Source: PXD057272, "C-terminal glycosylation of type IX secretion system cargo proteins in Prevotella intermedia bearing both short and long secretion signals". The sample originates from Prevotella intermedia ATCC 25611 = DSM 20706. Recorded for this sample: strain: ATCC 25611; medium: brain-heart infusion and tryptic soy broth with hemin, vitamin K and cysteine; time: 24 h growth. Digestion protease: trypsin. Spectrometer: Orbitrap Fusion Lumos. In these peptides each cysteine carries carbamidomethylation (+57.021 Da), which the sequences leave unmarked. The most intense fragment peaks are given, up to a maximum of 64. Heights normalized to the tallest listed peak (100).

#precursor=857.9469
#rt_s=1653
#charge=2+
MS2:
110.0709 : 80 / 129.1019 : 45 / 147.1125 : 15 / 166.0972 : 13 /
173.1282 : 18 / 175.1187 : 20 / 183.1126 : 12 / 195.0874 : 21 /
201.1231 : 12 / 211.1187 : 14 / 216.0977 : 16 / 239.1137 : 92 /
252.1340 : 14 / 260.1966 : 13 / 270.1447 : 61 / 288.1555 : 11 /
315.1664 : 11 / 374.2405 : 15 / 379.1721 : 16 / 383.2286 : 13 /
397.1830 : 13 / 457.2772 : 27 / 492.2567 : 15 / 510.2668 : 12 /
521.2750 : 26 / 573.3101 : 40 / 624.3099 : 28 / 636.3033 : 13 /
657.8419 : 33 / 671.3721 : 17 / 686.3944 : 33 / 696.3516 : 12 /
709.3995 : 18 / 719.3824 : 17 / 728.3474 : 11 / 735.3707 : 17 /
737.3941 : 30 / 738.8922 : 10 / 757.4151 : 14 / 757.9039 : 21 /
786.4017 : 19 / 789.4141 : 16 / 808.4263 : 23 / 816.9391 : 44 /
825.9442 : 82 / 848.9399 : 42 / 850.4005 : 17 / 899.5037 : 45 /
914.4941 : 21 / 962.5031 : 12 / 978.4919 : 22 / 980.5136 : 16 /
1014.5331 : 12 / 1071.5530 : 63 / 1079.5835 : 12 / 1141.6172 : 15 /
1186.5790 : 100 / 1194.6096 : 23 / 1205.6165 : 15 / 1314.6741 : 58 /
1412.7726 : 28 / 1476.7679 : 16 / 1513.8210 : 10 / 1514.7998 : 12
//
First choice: HTGTLNIKDVDM(+15.99)NIK, 99%
Chemical formula: C72H123N21O25S
Precursor mass error: +4.2 ppm
Matched intensity: 56%
Backbone bonds with an ion: 13 of 14
Fragment ions:
110.0709: immonium H
129.1019: y1-18
147.1125: y1
211.1187: a2
239.1137: b2
260.1966: y2
374.2405: y3
379.1721: b4-18
397.1830: b4
457.2772: y4-64
492.2567: b5-18
510.2668: b5
521.2750: y4
624.3099: b6
636.3033: y5
671.3721: y6-64
709.3995: a7
719.3824: b7-18
728.3474: b13^2
735.3707: y6
737.3941: b7
738.8922: y13^2
757.4151: y14-64^2
786.4017: y7-64
789.4141: y14^2
825.9442: parent-64^2
848.9399: parent-18^2
850.4005: y7
914.4941: y8-64
962.5031: b9-18
978.4919: y8
980.5136: b9
1079.5835: b10
1141.6172: y10-64
1194.6096: b11
1205.6165: y10
1412.7726: y13-64
1476.7679: y13
1513.8210: y14-64
Likely also present: VTSIKDGDNVIGNQVR, charge 2, m/z 857.95; its peaks: y1 175.1187, b2 201.1231, b3 288.1555, y5 573.3101, y6 686.3944, y8 899.5037, y9 1014.5331, y10 1071.5530, y11 1186.5790, y12 1314.6741, y14 1514.7998